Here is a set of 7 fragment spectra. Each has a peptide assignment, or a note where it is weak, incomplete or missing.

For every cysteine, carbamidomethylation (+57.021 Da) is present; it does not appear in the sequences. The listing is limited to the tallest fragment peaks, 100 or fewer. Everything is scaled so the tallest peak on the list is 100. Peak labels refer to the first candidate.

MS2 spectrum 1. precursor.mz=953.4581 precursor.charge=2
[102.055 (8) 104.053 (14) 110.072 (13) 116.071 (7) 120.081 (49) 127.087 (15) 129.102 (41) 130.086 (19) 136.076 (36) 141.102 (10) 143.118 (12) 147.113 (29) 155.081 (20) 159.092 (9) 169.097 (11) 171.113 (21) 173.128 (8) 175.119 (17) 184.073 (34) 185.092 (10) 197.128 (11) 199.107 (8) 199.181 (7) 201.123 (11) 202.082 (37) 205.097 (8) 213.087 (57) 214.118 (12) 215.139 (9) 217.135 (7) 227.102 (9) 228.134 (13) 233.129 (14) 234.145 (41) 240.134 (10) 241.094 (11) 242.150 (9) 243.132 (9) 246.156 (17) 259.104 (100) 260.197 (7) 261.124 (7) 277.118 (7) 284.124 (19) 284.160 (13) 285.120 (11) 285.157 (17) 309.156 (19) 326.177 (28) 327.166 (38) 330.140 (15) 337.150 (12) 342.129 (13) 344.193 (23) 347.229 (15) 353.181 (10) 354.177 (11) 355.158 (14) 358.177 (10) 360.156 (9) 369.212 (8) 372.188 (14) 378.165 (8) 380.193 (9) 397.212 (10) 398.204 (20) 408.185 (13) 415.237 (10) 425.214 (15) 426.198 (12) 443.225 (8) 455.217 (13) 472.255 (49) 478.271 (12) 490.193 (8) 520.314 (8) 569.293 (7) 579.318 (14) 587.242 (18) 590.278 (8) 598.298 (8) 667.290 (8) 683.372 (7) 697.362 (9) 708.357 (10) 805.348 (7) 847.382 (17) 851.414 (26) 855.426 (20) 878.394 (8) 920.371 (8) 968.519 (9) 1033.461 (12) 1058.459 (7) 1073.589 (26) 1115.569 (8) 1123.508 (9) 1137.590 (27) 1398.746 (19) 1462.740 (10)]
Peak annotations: 102.055 = E immonium; 104.053 = M immonium; 120.081 = F immonium; 129.102 = y1-H2O; 130.086 = y1-NH3; 136.076 = Y immonium; 147.113 = y1; 205.097 = b2; 234.145 = y2; 347.229 = y3; 358.177 = int. PPY; 360.156 = int. FET-H2O; 378.165 = int. FET; 478.271 = y4; 490.193 = int. PYND; 579.318 = y5; 587.242 = int. PPYND; 708.357 = y6; 851.414 = y14(2+); 855.426 = y7; 968.519 = y8
Leading candidate: FGPPYNDFIFETMLSK
Confidence in the match: very strong, 99%

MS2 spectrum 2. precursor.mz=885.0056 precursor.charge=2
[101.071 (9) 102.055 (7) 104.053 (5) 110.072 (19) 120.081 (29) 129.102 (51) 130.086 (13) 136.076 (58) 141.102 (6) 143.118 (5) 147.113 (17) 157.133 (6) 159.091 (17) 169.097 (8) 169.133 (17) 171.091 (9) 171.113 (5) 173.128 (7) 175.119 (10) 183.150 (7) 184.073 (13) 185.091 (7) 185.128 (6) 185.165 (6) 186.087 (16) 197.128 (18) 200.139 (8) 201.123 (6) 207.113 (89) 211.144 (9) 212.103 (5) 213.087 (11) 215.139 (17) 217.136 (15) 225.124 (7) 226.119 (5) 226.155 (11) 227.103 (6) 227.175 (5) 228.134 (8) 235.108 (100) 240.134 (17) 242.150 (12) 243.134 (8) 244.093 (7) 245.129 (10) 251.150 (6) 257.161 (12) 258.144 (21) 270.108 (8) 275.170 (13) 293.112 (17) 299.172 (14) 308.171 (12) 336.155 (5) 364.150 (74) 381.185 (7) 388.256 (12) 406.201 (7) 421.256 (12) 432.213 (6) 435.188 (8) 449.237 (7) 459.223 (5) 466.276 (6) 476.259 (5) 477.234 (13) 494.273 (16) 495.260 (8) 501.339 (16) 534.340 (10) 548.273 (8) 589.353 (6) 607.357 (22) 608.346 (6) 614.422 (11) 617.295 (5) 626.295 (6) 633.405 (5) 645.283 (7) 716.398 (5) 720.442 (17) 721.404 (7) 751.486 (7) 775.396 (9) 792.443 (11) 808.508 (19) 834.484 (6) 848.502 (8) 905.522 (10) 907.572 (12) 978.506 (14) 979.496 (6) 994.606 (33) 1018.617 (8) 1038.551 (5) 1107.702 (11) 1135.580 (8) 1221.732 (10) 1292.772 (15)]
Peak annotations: 101.071 = Q immonium; 102.055 = E immonium; 110.072 = H immonium; 129.102 = y1-H2O; 130.086 = y1-NH3; 136.076 = Y immonium; 147.113 = y1; 157.133 = int. IA-CO; 173.128 = int. IS-CO; 185.128 = int. IA; 186.087 = int. AN; 200.139 = int. NI-CO; 201.123 = int. IS; 207.113 = a2; 215.139 = int. EI-CO; 225.124 = int. EI-H2O; 227.175 = int. LL; 228.134 = int. NI; 235.108 = b2; 242.150 = int. IQ; 243.134 = int. EI; 251.150 = int. HL; 257.161 = y2-H2O; 258.144 = y2-NH3; 275.170 = y2; 293.112 = int. YE; 299.172 = int. IAN; 308.171 = int. GHL; 336.155 = a3; 364.150 = b3; 388.256 = y3; 406.201 = int. YEI; 421.256 = int. GHLL; 449.237 = a4; 459.223 = b4-H2O; 477.234 = b4; 501.339 = y4; 548.273 = b5; 614.422 = y5; 645.283 = b6-NH3; 751.486 = y6; 775.396 = b7; 808.508 = y7; 907.572 = y8; 994.606 = y9; 1107.702 = y10; 1221.732 = y11; 1292.772 = y12
Leading candidate: AYEIANISVGHLLIQK
Confidence in the match: very strong, 99%

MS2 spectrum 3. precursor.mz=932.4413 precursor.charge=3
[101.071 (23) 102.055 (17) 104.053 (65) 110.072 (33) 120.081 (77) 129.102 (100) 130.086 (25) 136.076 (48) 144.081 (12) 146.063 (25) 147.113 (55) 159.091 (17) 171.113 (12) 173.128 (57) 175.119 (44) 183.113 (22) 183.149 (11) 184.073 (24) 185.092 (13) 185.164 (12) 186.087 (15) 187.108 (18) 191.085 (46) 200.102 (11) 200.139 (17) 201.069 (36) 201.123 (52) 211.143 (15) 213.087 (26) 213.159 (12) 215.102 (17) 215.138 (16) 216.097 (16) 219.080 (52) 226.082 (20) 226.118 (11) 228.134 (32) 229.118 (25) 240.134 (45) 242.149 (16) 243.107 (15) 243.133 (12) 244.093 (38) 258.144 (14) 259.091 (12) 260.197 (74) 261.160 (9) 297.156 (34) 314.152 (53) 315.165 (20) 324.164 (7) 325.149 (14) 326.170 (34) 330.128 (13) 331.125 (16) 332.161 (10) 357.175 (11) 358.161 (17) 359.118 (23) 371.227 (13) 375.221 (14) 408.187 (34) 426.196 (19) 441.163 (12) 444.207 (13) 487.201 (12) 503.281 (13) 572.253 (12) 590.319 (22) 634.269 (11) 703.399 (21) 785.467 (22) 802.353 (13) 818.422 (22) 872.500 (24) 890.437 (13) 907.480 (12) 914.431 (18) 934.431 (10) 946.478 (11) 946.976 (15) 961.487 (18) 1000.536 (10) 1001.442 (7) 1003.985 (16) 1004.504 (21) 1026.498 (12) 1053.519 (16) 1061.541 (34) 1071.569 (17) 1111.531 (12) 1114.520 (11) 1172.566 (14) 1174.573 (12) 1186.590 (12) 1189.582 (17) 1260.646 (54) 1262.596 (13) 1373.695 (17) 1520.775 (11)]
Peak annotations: 101.071 = Q immonium; 102.055 = E immonium; 104.053 = M immonium; 120.081 = F immonium; 129.102 = y1-H2O; 130.086 = y1-NH3; 147.113 = y1; 191.085 = a2; 201.069 = b2-H2O; 216.097 = int. SGA; 219.080 = b2; 240.134 = int. LSG-H2O; 244.093 = int. GAD; 258.144 = int. LSG; 260.197 = y2; 297.156 = int. SLN-H2O; 314.152 = b3-H2O; 315.165 = int. SLN; 330.128 = int. DVD; 331.125 = int. SGAD; 332.161 = b3; 357.175 = int. LNE; 358.161 = int. DLE; 359.118 = int. NED; 375.221 = y3; 444.207 = int. SLNE; 487.201 = int. DLEE; 503.281 = y5; 590.319 = y6; 703.399 = y7; 818.422 = y8; 946.478 = y17(2+); 946.976 = y17(2+) 13C; 1003.985 = y18(2+); 1053.519 = y19(2+); 1061.541 = y10; 1172.566 = y11-NH3; 1260.646 = y12; 1520.775 = y14
Leading candidate: MSLNEDVDLEEFIAQKDDLSGADIK
Confidence in the match: strong, 90%

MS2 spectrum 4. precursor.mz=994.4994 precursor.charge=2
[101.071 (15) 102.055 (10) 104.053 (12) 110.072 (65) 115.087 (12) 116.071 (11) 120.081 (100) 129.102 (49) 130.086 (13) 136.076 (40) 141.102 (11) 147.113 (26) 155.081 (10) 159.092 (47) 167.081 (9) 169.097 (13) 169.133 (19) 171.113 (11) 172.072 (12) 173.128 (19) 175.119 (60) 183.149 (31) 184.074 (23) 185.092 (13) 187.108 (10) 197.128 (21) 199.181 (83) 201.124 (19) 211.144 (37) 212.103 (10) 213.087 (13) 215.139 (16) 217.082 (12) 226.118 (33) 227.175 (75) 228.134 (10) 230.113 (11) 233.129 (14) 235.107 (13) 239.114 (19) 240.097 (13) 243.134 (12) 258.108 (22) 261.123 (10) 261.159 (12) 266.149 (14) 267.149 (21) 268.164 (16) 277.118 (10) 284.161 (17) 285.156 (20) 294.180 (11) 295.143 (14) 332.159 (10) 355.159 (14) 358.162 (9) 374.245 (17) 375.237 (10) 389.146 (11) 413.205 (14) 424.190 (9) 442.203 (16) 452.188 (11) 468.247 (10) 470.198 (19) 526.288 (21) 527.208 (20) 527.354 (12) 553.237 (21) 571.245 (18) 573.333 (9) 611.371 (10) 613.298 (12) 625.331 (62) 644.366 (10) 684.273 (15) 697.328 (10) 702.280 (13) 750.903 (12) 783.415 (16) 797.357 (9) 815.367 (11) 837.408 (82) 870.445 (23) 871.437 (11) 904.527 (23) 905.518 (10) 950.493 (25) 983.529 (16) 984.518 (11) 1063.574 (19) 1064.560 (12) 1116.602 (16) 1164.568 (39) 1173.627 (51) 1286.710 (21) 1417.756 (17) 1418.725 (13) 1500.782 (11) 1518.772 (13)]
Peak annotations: 104.053 = M immonium; 110.072 = H immonium; 120.081 = F immonium; 175.119 = y1; 268.164 = int. LGP; 442.203 = a5; 452.188 = b5-H2O; 470.198 = b5; 553.237 = b6-H2O; 571.245 = b6; 573.333 = y5; 644.366 = y6; 684.273 = b7-H2O; 702.280 = b7; 750.903 = y14-H2O(2+); 797.357 = b8-H2O; 815.367 = b8; 870.445 = y16-NH3(2+); 904.527 = y8; 1116.602 = y10; 1173.627 = y11; 1286.710 = y12; 1417.756 = y13; 1500.782 = y14-H2O; 1518.772 = y14
Leading candidate: SSGTHTMLGPDFIAGLLDR
Confidence in the match: very strong, 99%

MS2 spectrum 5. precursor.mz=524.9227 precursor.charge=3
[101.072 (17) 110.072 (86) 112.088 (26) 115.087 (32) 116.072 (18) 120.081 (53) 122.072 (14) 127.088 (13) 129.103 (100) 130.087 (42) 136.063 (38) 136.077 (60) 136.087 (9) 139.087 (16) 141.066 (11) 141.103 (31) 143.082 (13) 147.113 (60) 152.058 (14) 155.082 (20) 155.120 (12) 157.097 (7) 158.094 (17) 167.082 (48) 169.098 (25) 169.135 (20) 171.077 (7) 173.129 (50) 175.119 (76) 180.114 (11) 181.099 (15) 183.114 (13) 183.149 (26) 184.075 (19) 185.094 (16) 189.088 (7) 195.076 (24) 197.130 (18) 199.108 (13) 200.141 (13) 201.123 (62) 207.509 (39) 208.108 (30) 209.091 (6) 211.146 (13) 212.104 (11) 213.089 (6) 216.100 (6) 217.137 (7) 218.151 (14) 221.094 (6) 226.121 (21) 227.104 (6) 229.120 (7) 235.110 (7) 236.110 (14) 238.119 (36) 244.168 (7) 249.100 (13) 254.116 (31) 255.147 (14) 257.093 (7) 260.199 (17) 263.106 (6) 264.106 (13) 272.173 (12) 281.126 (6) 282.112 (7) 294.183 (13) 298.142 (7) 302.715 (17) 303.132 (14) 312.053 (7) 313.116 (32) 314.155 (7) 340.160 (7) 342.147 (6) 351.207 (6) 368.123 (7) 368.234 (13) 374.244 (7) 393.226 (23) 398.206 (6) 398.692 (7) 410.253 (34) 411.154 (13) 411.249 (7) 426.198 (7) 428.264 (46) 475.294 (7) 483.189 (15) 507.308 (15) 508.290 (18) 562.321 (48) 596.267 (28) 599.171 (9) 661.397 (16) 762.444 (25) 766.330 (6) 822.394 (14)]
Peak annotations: 101.072 = Q immonium; 129.103 = y1-H2O; 130.087 = y1-NH3; 147.113 = y1; 171.077 = b2-H2O; 189.088 = b2; 260.199 = y2; 374.244 = y3; 475.294 = y4; 562.321 = y5; 599.171 = b5; 661.397 = y6; 762.444 = y7
Leading candidate: STS[Phospho]QDLVTVSTNLK
Confidence in the match: moderate, 70%
Other candidates: ST[Phospho]SQDLVTVSTNLK (very weak, 10%); S[Phospho]TSQDLVTVSTNLK (very weak, 5%)
The peaks do not settle the modification site.

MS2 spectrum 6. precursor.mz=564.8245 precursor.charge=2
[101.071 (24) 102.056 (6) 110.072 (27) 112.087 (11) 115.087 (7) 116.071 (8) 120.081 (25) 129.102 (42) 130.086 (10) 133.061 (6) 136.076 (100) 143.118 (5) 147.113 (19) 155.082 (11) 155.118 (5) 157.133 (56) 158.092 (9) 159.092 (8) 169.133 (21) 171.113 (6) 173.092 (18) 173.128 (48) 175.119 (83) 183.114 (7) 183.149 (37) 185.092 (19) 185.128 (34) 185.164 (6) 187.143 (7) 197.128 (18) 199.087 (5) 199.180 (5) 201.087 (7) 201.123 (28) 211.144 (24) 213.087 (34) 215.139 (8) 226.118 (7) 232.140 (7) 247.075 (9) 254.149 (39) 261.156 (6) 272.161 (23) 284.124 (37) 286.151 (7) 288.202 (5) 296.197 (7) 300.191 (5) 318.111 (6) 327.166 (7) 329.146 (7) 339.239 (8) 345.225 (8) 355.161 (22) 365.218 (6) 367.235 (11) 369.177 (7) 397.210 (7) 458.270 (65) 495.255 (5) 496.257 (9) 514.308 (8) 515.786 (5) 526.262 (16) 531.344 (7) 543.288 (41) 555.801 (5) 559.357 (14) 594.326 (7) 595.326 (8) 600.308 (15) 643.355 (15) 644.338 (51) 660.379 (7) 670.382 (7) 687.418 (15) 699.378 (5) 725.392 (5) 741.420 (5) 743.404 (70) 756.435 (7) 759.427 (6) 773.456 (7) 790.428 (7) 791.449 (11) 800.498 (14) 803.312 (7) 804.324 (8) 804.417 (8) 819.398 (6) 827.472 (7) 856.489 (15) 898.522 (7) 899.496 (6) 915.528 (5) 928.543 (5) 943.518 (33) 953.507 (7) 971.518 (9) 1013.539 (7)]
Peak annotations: 101.071 = Q immonium; 102.056 = E immonium; 112.087 = R-NH3 immonium; 158.092 = y1-NH3; 173.092 = a2; 175.119 = y1; 201.087 = b2; 232.140 = y2; 329.146 = b3; 345.225 = y3; 559.357 = y5; 670.382 = y6-NH3; 687.418 = y6; 800.498 = y7
Leading candidate: AEQLQTIIGR
Confidence in the match: strong, 90%

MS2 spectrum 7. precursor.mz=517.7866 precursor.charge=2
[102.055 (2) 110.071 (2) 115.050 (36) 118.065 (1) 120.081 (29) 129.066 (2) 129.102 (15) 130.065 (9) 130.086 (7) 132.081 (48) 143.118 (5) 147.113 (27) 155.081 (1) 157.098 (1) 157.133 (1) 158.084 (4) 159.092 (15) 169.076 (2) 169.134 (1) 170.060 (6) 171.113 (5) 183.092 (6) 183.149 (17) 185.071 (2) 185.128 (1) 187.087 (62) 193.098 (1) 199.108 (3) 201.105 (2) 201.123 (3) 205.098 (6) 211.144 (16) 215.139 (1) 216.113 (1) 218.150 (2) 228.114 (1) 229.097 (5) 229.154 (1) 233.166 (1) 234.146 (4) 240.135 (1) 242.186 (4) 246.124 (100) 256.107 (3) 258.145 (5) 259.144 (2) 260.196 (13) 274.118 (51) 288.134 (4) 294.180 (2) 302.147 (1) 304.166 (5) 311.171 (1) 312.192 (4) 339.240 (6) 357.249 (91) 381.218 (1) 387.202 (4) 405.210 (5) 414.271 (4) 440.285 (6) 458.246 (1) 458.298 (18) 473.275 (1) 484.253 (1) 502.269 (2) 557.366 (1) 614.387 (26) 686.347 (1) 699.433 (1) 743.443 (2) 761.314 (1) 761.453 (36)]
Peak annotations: 120.081 = F immonium; 129.102 = y1-H2O; 130.086 = y1-NH3; 147.113 = y1; 157.098 = int. GV; 159.092 = W immonium; 171.113 = int. TP-CO; 183.149 = int. PL-CO; 199.108 = int. TP; 201.123 = int. VT; 205.098 = int. FG; 211.144 = int. PL; 240.135 = int. GVT-H2O; 242.186 = y2-H2O; 246.124 = a2; 256.107 = b2-H2O; 258.145 = int. GVT; 260.196 = y2; 274.118 = b2; 294.180 = int. TPL-H2O; 304.166 = int. FGV; 312.192 = int. TPL; 339.240 = y3-H2O; 357.249 = y3; 405.210 = int. FGVT; 440.285 = y4-H2O; 458.298 = y4; 557.366 = y5; 614.387 = y6; 743.443 = y7-H2O; 761.453 = y7
Leading candidate: SWFGVTPLK
Confidence in the match: very strong, 99%

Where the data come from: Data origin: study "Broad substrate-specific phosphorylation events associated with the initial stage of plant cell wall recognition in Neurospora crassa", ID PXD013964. Taxon: Neurospora crassa. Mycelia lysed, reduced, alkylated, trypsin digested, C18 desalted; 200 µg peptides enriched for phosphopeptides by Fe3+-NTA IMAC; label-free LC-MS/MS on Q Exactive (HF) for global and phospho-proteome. Enzyme: trypsin.